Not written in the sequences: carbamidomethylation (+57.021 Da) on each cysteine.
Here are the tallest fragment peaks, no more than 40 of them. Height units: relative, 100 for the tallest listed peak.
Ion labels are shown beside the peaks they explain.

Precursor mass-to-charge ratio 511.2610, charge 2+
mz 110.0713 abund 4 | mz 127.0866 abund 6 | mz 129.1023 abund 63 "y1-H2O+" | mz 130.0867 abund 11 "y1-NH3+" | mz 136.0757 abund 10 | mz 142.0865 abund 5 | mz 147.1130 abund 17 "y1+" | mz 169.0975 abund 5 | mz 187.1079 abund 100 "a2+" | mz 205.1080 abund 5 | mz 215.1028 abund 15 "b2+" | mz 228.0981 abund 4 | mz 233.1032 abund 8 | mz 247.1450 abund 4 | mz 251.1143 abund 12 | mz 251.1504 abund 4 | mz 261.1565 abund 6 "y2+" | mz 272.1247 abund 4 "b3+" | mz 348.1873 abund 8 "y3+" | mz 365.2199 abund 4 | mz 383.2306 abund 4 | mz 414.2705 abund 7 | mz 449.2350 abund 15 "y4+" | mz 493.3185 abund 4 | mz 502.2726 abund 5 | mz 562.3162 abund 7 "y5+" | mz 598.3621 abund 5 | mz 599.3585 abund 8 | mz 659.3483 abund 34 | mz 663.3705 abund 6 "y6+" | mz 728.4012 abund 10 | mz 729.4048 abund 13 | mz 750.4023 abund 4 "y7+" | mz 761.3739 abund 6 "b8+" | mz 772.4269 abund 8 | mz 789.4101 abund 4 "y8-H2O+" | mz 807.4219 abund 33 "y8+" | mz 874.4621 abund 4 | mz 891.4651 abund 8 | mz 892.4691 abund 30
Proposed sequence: DVGSTITSNK
Chance of being right: 99%
Molecular formula: C41H72N12O18
Explained intensity: 58%
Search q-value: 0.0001
Organism: Bombyx mori
Observed mass: 1020.507 Da

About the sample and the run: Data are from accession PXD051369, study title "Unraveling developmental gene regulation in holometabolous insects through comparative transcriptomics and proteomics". Sample from Bombyx mori. Sample conditions: material: whole animal; time: egg, freshly laid (white); stage: egg. The digesting enzyme was trypsin. For these measurements the instrument was Orbitrap Exploris 480 and fragmentation was done by HCD.